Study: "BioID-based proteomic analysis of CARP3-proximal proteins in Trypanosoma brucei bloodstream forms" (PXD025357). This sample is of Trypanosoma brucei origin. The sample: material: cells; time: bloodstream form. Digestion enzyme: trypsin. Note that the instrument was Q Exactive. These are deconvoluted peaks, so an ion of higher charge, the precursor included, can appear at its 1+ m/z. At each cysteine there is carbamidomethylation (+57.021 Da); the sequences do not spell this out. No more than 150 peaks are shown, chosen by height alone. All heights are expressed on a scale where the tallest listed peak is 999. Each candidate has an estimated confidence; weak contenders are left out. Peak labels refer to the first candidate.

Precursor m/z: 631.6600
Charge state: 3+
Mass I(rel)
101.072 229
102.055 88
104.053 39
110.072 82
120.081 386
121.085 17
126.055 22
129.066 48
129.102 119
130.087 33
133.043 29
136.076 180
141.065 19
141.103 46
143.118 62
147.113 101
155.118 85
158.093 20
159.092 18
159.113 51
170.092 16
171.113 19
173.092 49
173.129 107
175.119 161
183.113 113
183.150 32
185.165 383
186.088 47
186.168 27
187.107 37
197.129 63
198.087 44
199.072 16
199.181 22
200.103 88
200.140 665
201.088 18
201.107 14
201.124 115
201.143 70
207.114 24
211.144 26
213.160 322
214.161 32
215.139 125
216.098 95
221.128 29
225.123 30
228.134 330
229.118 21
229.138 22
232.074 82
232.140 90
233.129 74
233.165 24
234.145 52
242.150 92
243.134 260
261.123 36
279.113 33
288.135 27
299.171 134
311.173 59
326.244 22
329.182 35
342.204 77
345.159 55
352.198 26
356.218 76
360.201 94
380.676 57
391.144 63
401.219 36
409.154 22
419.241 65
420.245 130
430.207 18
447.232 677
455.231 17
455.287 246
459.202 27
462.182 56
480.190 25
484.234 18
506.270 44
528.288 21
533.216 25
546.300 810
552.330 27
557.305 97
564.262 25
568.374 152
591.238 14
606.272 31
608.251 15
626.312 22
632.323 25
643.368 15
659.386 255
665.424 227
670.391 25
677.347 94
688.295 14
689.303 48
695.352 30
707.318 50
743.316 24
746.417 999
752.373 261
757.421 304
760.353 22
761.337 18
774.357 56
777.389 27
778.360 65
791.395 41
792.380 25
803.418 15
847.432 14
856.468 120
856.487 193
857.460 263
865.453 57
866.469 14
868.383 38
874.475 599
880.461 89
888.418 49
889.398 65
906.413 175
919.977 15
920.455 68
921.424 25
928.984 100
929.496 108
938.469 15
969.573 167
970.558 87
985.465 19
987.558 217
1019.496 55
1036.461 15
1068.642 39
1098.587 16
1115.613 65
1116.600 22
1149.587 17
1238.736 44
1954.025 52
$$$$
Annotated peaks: 175.119 (y1 +R) | 232.140 (y2 +G) | 360.201 (y3 +Q) | 447.232 (y4 +S) | 546.300 (y5 +V) | 659.386 (y6 +L) | 746.417 (y7 +S) | 874.475 (y8 +Q) | 987.558 (y9 +I) | 1115.613 (y10 +Q) | 228.134 (b2 +NI) | 299.171 (b3 +A) | 459.202 (b4 +C) | 606.272 (b5 +F) | 707.318 (b6 +T) | 778.360 (b7 +A) | 906.413 (b8 +Q) | 1019.496 (b9 +I) | 158.093 (y1-NH3) | 430.207 (y4-NH3) | 528.288 (y5-H2O) | 856.468 (y8-H2O) | 1098.587 (y10-NH3) | 689.303 (b6-H2O) | 760.353 (b7-H2O) | 761.337 (b7-NH3) | 200.140 (a2) | 159.113 (int(VS-CO)) | 173.092 (int(TA)) | 173.129 (int(SL-CO)) | 183.113 (int(SL-H2O)) | 185.165 (int(LV-CO)) | 186.088 (int(QG)) | 187.107 (int(VS)) | 198.087 (int(QS-H2O)) | 200.103 (int(AQ)) | 201.124 (int(SL)) | 213.160 (int(LV)) | 216.098 (int(QS)) | 232.074 (int(AC)) | 242.150 (int(QI)) | 311.173 (int(IQS-H2O)) | 329.182 (int(IQS)) | 345.159 (int(IAC)) | 391.144 (int(CFT-H2O)) | 409.154 (int(CFT)) | 480.190 (int(ACFT)) | 101.072 (immonium Q) | 120.081 (immonium F) | 133.043 (immonium C(cam)) | 121.085 (immonium F isotope) | 186.168 (int(LV-CO) isotope) | 201.107 (int(AQ) isotope) | 214.161 (int(LV) isotope) | 229.138 (b2 isotope)
First choice: NIACFTAQIQSLVSQGR (prob. 99%)
Mods: only the fixed ones
Molecular formula: C80H133N25O26S
Monoisotopic mass: 1891.9574 Da
Error: +0.4 ppm
Share of listed intensity explained: 59%
Bond coverage: 15 of 16
Precursor neutral mass: 1891.958 Da
Residues whose order the peaks leave open: N1-I2